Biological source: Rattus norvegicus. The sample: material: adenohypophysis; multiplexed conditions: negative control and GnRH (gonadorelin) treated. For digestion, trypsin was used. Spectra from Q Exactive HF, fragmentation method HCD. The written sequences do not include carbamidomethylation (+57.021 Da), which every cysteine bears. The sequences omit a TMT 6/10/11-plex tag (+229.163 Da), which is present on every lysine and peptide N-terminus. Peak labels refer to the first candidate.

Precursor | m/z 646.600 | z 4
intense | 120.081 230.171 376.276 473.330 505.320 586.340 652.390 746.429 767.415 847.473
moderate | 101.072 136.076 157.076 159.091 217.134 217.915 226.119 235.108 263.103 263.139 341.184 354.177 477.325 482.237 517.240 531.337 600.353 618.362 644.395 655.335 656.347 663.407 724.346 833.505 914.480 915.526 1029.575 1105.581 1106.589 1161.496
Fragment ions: 101.072 [imm. Q] | 120.081 [imm. F] | 226.119 [internal PQ] | 230.171 [intact tag] | 235.108 [internal FD-CO] | 263.103 [internal FD] | 354.177 [internal PQQ] | 376.276 [y_1] | 482.237 [internal PQQQ] | 505.320 [y_2] | 531.337 [b_3] | 600.353 [b_4-H2O] | 618.362 [b_4] | 652.390 [y_3] | 746.429 [b_5] | 767.415 [y_4] | 847.473 [b_6] | 914.480 [y_5]
Assignment: LSTSQTPQQQVELFDFEK
Confidence: confident
Modifications: only the fixed ones
Molecular formula: C110[13C]8H185N25[15N]2O37
Explained intensity: 66%
Cleavages seen: 9 of 17
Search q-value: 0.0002
Protein: Carnitine O-palmitoyltransferase 1, liver isoform (Cpt1a, P32198)
Position in protein: 684-701